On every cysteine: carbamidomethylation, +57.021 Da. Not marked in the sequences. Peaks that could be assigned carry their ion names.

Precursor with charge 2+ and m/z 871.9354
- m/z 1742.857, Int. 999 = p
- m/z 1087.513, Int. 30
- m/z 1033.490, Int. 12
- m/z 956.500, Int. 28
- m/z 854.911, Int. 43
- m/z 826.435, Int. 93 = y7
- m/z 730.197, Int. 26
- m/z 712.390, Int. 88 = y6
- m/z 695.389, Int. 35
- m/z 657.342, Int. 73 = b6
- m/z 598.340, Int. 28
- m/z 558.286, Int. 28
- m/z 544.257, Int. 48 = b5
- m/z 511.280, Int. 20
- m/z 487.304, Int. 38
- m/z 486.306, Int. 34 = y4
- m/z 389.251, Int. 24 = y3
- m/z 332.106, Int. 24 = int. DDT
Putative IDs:
  IVDDTIMENPEPNKK, fairly high
Calculated mass: 1741.8557 Da; Mass error: +0.3 ppm; Intensity explained: 83%; Bonds covered: 6 of 14; Protein: Cohesin subunit SCC3 (IRR1, P40541); Residues: 1058-1072

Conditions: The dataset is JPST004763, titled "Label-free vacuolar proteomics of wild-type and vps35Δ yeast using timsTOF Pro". Source organism: Saccharomyces cerevisiae. Sample details: strain: BY4741; material: isolated vacuoles; genotype: vps35 deletion; time: stationary phase. Digestion of the proteins employed trypsin. Spectrometer: timsTOF Pro.